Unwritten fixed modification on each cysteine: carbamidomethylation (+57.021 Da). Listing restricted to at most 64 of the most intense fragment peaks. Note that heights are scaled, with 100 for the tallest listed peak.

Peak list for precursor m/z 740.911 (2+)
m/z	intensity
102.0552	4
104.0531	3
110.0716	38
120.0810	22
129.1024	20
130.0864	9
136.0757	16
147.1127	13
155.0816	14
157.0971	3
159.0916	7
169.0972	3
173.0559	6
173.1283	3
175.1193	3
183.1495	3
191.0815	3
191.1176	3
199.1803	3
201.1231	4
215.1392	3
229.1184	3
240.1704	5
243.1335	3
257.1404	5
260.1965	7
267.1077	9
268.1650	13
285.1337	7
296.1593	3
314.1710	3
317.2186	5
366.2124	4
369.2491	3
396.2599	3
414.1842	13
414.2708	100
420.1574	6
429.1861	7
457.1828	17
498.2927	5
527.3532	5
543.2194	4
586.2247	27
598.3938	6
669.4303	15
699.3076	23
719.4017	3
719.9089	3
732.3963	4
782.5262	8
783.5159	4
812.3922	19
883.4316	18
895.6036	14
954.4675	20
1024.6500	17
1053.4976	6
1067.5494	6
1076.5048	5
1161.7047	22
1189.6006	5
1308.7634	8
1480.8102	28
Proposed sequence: [Carbamyl]-EFHELIAAIPGIK (90%)
Theoretical neutral mass: 1479.8086 Da
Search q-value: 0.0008
Source protein: Glutathione transferase (NEMVEDRAFT_v1g113255, A7SCI4)
Protein's organism: Nematostella vectensis
Neutral mass: 1479.807 Da
Residues the ladder does not order: none
Marked peaks:
147.1127,y(1)
260.1965,y(2)
317.2186,y(3)
414.2708,y(4)
527.3532,y(5)
598.3938,y(6)
669.4303,y(7)
895.6036,y(9)
1024.6500,y(10)
1161.7047,y(11)
1308.7634,y(12)
173.0559,b(1)
457.1828,b(3)
586.2247,b(4)
699.3076,b(5)
812.3922,b(6)
883.4316,b(7)
954.4675,b(8)
1067.5494,b(9)
129.1024,y(1)-H2O
130.0864,y(1)-NH3
396.2599,y(4)-H2O
429.1861,a(3)
732.3963,prec-NH3²⁺
1480.8102,prec
155.0816,internal PG
215.1392,internal EL-CO
243.1335,internal EL
257.1404,internal FH-CO
267.1077,internal HE
268.1650,internal IPG
285.1337,internal FH
369.2491,internal LIAA
102.0552,E immonium
110.0716,H immonium
120.0810,F immonium

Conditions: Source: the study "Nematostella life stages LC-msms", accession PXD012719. The sample analysed here came from Nematostella vectensis. Digestion of the proteins employed trypsin. Spectra were acquired on Q Exactive. Peaks come from MaxQuant's processed lists, in which most multiply charged fragments are given as 1+.